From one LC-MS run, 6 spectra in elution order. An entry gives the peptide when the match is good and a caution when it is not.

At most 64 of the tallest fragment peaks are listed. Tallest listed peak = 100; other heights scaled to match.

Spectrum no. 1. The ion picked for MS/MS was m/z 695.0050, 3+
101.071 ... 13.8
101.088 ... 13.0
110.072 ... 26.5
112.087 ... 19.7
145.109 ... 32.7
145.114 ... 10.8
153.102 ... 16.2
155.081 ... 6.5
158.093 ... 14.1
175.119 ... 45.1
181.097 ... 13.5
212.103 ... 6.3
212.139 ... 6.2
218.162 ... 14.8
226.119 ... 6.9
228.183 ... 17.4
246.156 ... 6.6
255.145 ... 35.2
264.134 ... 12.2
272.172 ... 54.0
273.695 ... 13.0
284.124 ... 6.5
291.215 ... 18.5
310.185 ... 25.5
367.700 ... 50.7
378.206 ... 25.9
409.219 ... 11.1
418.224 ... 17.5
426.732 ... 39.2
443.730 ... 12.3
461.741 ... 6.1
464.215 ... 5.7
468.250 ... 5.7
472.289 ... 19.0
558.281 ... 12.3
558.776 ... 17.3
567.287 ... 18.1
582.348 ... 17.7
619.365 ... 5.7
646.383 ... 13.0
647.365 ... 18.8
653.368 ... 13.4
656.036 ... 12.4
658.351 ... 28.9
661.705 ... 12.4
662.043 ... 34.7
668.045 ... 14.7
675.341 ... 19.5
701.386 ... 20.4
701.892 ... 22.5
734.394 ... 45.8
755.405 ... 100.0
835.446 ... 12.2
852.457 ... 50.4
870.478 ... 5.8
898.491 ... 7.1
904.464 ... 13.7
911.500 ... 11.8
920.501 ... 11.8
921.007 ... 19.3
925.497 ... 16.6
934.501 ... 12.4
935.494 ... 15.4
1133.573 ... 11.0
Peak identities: 175.12 = y_1 | 272.17 = y_2 | 472.29 = y_4 | 658.35 = y_6 | 755.41 = y_7 | 378.21 = y_7++ | 852.46 = y_8 | 426.73 = y_8++ | 158.09 = y_1-NH3 | 255.15 = y_2-NH3 | 935.49 = y_9-H2O | 468.25 = y_9-H2O++ | 409.22 = b_5-H3PO4++ | 904.46 = b_6-H3PO4 | 1133.57 = b_8-H3PO4 | 155.08 = int. PG | 284.12 = int. PGE | 101.07 = immonium Q | 112.09 = immonium R-NH3 | 145.11 = intact tag
Possible sequences:
1. [iTRAQ4plex]-K[iTRAQ4plex]S[Phospho]N[Deamidated]DTSQTPPGETVPR [70%]

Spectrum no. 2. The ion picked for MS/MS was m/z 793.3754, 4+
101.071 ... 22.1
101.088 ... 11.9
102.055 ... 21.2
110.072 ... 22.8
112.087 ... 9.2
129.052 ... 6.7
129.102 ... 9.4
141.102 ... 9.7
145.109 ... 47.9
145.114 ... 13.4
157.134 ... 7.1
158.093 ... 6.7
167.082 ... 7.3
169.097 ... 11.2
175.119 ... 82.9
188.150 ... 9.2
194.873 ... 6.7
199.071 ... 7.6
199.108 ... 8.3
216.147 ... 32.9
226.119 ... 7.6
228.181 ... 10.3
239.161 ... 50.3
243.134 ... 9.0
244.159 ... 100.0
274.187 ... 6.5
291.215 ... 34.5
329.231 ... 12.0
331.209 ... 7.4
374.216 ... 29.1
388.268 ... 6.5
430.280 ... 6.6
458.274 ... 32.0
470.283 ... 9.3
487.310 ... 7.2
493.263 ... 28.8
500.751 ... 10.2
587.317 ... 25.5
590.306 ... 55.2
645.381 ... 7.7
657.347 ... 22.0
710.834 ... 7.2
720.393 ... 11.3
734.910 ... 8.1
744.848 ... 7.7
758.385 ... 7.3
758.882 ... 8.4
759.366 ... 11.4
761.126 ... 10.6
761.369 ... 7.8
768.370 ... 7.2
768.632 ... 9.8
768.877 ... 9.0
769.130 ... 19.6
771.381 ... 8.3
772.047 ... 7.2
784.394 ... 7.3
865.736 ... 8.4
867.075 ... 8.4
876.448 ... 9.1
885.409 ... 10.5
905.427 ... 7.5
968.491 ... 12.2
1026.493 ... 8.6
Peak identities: 175.12 = y_1 | 487.31 = y_4 | 244.16 = y_4++ | 493.26 = y_9++ | 657.35 = y_12++ | 758.39 = y_14++ | 590.31 = y_16+++ | 216.15 = b_1 | 329.23 = b_2 | 458.27 = b_3 | 587.32 = b_4 | 759.37 = b_6 | 158.09 = y_1-NH3 | 470.28 = y_4-NH3 | 968.49 = y_9-NH3 | 876.45 = y_16-NH3++ | 885.41 = b_8-H3PO4 | 188.15 = a_1 | 768.37 = precursor-H3PO4++++ | 141.10 = int. PA-CO | 169.10 = int. PA | 226.12 = int. QP | 243.13 = int. LE | 101.07 = immonium Q | 102.06 = immonium E | 112.09 = immonium R-NH3 | 145.11 = intact tag | 758.88 = y_14++ iso1
Possible sequences:
1. [iTRAQ4plex]-ALEEGDGS[Phospho]VSGSSPRSDISQPASQDGVRR picked at isotope +2 [45%]
2. [iTRAQ4plex]-ALEEGDGSVSGSS[Phospho]PRSDISQPASQDGVRR picked at isotope +2 [20%]
3. [iTRAQ4plex]-ALEEGDGSVS[Phospho]GSSPRSDISQPASQDGVRR picked at isotope +2 [10%]
4. [iTRAQ4plex]-ALEEGDGSVSGS[Phospho]SPRSDISQPASQDGVRR picked at isotope +2 [5%]
Too few site-determining ions to place the modification firmly.

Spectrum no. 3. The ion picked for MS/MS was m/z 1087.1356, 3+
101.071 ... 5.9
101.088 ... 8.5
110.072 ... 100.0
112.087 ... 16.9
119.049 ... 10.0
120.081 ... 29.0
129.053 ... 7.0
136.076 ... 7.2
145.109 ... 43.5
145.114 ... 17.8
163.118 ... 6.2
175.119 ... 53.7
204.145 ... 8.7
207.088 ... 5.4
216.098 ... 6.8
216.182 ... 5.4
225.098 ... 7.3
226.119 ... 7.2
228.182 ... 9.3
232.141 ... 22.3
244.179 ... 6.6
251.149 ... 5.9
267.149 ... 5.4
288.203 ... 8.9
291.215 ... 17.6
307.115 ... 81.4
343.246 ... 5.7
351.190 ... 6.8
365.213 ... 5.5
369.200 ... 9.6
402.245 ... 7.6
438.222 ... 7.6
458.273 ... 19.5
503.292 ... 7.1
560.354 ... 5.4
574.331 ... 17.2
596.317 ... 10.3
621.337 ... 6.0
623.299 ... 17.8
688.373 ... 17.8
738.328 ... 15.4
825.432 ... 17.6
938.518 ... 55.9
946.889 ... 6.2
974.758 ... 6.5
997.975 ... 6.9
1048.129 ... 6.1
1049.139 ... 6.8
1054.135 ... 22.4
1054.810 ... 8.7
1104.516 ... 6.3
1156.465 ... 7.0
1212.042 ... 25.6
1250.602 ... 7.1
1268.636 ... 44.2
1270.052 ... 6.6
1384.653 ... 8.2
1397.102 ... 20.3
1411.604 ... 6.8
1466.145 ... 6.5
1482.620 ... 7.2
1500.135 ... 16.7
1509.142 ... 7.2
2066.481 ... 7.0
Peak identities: 175.12 = y_1 | 288.20 = y_2 | 402.25 = y_3 | 503.29 = y_4 | 574.33 = y_5 | 688.37 = y_6 | 825.43 = y_7 | 938.52 = y_8 | 1268.64 = y_12 | 1212.04 = y_21++ | 232.14 = b_1 | 369.20 = b_2 | 351.19 = b_2-H2O | 438.22 = b_3-H3PO4 | 623.30 = b_5-H3PO4 | 738.33 = b_6-H3PO4 | 946.89 = b_15-H3PO4++ | 204.15 = a_1 | 1054.14 = precursor-H3PO4+++ | 216.10 = int. TN | 251.15 = int. LH | 110.07 = immonium H | 112.09 = immonium R-NH3 | 120.08 = immonium F | 145.11 = intact tag
Possible sequences:
1. [iTRAQ4plex]-SHS[Phospho]ANDSEEFFREDDSGADLHNATNLR picked at isotope +1 [99%]

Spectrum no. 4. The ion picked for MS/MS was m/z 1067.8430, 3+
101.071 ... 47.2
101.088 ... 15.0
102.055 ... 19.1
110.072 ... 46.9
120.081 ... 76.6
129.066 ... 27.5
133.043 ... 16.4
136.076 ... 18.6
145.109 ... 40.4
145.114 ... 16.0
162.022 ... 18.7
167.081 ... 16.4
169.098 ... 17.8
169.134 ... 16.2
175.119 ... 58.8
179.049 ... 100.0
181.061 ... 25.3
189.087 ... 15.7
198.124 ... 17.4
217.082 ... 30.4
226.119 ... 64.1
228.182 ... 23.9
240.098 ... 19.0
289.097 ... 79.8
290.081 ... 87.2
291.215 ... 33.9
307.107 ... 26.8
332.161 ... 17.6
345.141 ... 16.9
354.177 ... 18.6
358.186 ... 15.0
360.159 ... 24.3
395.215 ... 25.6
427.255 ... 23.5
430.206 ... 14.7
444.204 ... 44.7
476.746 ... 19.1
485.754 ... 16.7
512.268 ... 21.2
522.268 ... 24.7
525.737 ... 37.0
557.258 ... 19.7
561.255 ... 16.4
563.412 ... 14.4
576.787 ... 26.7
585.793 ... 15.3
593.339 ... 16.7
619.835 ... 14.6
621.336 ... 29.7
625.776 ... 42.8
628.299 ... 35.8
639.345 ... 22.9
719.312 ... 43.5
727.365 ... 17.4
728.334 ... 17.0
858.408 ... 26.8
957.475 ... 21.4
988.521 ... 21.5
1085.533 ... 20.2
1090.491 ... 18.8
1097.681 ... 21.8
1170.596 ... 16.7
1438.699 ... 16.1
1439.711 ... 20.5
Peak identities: 179.05 = y_1 | 307.11 = y_2 | 719.31 = b_5 | 360.16 = b_5++ | 444.20 = b_7++ | 525.74 = b_8++ | 561.26 = b_9++ | 625.78 = b_10++ | 289.10 = y_2-H2O | 290.08 = y_2-NH3 | 427.26 = b_3-H3PO4 | 621.34 = b_5-H3PO4 | 395.22 = b_7-H3PO4++ | 476.75 = b_8-H3PO4++ | 512.27 = b_9-H3PO4++ | 576.79 = b_10-H3PO4++ | 1438.70 = b_24-H2O++ | 169.10 = int. PA | 189.09 = int. SE-CO | 217.08 = int. SE | 332.16 = int. PAY | 345.14 = int. SEQ | 101.07 = immonium Q | 102.06 = immonium E | 110.07 = immonium H | 120.08 = immonium F | 133.04 = immonium C(cam) | 136.08 = immonium Y | 145.11 = intact tag
Possible sequences:
1. [iTRAQ4plex]-RGS[Phospho]GHPAYAEVEPVGEK[iTRAQ4plex]EGFIVSEQC[Carbamidomethyl] picked at isotope +1 [90%]

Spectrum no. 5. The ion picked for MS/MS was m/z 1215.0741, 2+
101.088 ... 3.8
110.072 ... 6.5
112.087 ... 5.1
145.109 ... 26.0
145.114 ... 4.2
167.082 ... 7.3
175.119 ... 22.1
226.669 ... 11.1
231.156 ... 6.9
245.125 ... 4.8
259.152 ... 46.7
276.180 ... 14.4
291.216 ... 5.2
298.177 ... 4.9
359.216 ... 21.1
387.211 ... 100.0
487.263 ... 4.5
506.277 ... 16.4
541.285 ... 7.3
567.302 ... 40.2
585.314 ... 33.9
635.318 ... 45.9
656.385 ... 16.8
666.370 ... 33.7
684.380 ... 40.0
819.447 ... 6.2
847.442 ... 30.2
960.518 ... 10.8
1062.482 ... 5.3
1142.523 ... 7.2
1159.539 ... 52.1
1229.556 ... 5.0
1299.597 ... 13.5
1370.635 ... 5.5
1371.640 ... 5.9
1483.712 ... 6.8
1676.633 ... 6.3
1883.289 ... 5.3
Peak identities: 175.12 = y_1 | 506.28 = y_4 | 635.32 = y_5 | 1062.48 = y_9 | 1159.54 = y_10 | 259.15 = b_1 | 387.21 = b_2 | 585.31 = b_4 | 684.38 = b_5 | 847.44 = b_6 | 960.52 = b_7 | 245.13 = y_2-NH3 | 1142.52 = y_10-NH3 | 1299.60 = y_12-H3PO4 | 1370.64 = y_13-H3PO4 | 1483.71 = y_14-H3PO4 | 567.30 = b_4-H2O | 666.37 = b_5-H2O | 231.16 = a_1 | 359.22 = a_2 | 656.39 = a_5 | 819.45 = a_6 | 298.18 = int. PTV | 112.09 = immonium R-NH3 | 145.11 = intact tag | 1371.64 = y_13-H3PO4 iso1
Possible sequences:
1. [iTRAQ4plex]-NQPTVYIAAS[Phospho]PPNTDEMISR picked at isotope +1 [99%]

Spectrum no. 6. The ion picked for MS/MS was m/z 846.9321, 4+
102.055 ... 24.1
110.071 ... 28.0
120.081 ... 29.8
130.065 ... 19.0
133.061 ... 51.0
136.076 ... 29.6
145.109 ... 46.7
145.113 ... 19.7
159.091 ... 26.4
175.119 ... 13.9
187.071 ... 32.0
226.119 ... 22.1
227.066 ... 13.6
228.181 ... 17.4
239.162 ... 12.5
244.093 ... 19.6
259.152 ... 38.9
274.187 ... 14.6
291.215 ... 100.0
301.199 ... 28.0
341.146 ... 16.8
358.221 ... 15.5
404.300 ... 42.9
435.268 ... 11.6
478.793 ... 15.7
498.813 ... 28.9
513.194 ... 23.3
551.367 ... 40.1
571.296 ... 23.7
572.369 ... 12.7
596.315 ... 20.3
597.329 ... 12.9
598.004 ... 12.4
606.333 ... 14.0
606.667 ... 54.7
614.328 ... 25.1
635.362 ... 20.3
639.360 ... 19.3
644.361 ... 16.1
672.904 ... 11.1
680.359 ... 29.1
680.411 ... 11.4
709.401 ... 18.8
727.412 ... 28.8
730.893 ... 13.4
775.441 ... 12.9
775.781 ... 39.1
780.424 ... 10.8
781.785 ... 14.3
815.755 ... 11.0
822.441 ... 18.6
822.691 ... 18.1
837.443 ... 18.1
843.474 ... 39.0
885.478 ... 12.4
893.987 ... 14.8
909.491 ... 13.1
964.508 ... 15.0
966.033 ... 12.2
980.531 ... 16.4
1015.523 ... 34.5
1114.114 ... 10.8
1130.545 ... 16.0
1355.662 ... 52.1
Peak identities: 291.22 = y_1 | 404.30 = y_2 | 551.37 = y_3 | 680.41 = y_4 | 843.47 = y_5 | 1015.52 = y_7 | 1130.55 = y_8 | 1355.66 = y_10 | 259.15 = b_1 | 358.22 = b_2 | 274.19 = y_1-NH3 | 571.30 = b_5-H3PO4 | 478.79 = b_7-H3PO4++ | 680.36 = b_11-H3PO4++ | 909.49 = b_13-H3PO4++ | 966.03 = b_14-H3PO4++ | 341.15 = int. PQD | 513.19 = int. PQDGD | 572.37 = int. WK[iTRAQ4plex]I | 102.06 = immonium E | 120.08 = immonium F | 136.08 = immonium Y | 159.09 = immonium W | 145.11 = intact tag
Possible sequences:
1. [iTRAQ4plex]-NVS[Phospho]GSLK[iTRAQ4plex]NSSDWK[iTRAQ4plex]IPQDGDYEFLK[iTRAQ4plex] picked at isotope +1 [65%]
2. [iTRAQ4plex]-NVSGS[Phospho]LK[iTRAQ4plex]NSSDWK[iTRAQ4plex]IPQDGDYEFLK[iTRAQ4plex] picked at isotope +1 [30%]
Too few site-determining ions to place the modification firmly.

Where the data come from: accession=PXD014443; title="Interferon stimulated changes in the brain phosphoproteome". organism=Mus musculus. Urea/thiourea lysis, reduction/alkylation, trypsin digestion, 4-plex iTRAQ labelling, phosphopeptide enrichment into single, multi and non-phosphorylated pools, offline HILIC fractionation (10 fractions), DDA on Q Exactive Plus. Recorded for this sample: material: primary astrocytes; extract: singly phosphorylated peptides; fraction: 2. Proteins were cut into peptides with trypsin.